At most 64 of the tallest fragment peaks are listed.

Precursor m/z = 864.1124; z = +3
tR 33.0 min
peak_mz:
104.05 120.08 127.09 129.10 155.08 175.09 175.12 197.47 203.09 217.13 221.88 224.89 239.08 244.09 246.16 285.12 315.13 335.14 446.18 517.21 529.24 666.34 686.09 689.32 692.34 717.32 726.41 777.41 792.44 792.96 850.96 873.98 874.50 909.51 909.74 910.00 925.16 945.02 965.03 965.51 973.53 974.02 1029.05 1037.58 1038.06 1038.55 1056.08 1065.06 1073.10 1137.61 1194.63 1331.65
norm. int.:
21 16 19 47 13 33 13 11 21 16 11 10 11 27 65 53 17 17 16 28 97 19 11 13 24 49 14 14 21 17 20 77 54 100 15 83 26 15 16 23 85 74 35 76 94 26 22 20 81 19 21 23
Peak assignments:
y1+ +R 175.12
y2+ +A 246.16
y14++ 792.44
y15++ +Y 873.98
y16++ +A 909.51
y17++ +Q 973.53
y18++ +Q 1037.58
y19++ +A 1073.10
y21++ +DQ 1194.63
b2+ +AM 203.09
b4+ +DQ 446.18
b5+ +A 517.21
y13-H2O++ 726.41
y17-NH3++ 965.03
y18-NH3++ 1029.05
a2+ 175.09
internal DQA 315.13
M immonium 104.05
Top hit: AMDQAQQAYNELLALGVKREDAR, fairly high
Modifications: none
Formula: C109H180N34O37S
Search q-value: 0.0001
Source protein: Flavin-dependent thymidylate synthase (thyX, A0A8S0WLM2)
Species: Acididesulfobacillus acetoxydans
Observed mass: 2589.315 Da
Order not shown by the fragments: A1-M2, D3-Q4, N10-D21

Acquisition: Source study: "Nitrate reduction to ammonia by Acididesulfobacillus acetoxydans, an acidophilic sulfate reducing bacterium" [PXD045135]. Biological source: Acididesulfobacillus acetoxydans. Recorded for this sample: strain: DSM 29876; material: cells; medium: anoxic basal medium with glycerol and yeast extract; time: mid-exponential phase; treatment: sulfate as electron acceptor (20 mM sulfate). The digestion used trypsin. Recorded with HCD fragmentation (instrument: Orbitrap Exploris 480).